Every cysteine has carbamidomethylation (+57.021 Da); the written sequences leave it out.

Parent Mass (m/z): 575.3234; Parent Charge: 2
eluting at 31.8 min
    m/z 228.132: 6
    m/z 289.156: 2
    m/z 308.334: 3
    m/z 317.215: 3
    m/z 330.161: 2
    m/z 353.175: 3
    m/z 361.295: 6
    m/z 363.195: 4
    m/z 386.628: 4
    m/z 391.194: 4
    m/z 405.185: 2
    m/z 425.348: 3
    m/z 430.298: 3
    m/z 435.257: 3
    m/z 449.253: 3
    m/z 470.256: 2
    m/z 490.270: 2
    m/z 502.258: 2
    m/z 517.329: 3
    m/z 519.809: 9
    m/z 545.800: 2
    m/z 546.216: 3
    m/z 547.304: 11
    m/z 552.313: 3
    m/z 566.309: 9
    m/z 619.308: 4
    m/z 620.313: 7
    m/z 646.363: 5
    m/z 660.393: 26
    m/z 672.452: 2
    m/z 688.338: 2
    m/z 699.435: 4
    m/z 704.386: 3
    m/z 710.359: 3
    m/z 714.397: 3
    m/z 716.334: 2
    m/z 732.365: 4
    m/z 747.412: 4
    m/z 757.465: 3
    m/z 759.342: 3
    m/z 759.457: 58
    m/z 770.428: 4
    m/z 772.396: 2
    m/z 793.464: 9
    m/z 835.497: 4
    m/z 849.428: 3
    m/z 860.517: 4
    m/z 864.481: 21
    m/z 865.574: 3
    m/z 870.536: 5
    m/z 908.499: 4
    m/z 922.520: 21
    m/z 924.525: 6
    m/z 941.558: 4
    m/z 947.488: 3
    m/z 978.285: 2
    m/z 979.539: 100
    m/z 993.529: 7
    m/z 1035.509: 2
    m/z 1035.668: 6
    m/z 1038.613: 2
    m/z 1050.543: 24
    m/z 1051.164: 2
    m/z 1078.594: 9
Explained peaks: b3 (228.132) | b4 (391.194) | b5 (490.270) | y5 (547.304) | y6 (660.393) | y7 (759.457) | y8 (922.520) | y9 (979.539) | y10 (1078.594)
ID: AVGYVLDALTK [high, 99%]
Mods: none; Chemical formula: C53H88N12O16; Calculated monoisotopic mass: 1148.6441 Da; Error: -10.3 ppm; Matched intensity: 50%; Backbone bonds with an ion: 6 of 10; Observed mass: 1148.632 Da; Termini: one end was not made by the enzyme; Stretches of unproven order: D7-K11

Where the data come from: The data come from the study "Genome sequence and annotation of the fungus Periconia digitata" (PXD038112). Origin (species): Periconia digitata. The protein sample was treated with trypsin for digestion. The instrument was timsTOF Pro.